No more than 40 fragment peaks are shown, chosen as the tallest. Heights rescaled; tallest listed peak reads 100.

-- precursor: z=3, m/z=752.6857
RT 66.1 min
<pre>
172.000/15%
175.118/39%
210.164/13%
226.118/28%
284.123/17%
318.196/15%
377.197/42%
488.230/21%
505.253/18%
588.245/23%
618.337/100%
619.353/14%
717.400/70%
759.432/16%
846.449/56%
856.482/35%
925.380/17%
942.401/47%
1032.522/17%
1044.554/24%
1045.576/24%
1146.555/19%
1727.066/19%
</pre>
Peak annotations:
mz,ion
175.118,y1
377.197,y3
505.253,y4
618.337,y5
717.400,y6
846.449,y7
1146.555,y10
588.245,b5
942.401,b8
488.230,y4-NH3
226.118,internal PQ
284.123,internal PAD
Peptide call: YSEAHPQEPADGQEVLQAMR, highly likely
Theoretical neutral mass: 2255.0277 Da | Precursor mass error: +3.4 ppm | Matched intensity: 70% | Bonds covered: 9 of 19 | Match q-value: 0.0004 | Protein match: Sulfhydryl oxidase 1 (Qsox1, Q8BND5) | Location: 424-443 | Protein's organism: Mus musculus | Neutral mass: 2255.035 Da | Residues the ladder does not order: Y1-H5, P6-E8, P9-A10, D11-Q13, A18-M19

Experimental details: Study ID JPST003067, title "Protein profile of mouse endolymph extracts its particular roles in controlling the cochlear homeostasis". Material from Mus musculus was analysed. Recorded for this sample: strain: C57BL/6J. The proteins underwent trypsin digestion. Data acquired on Q Exactive.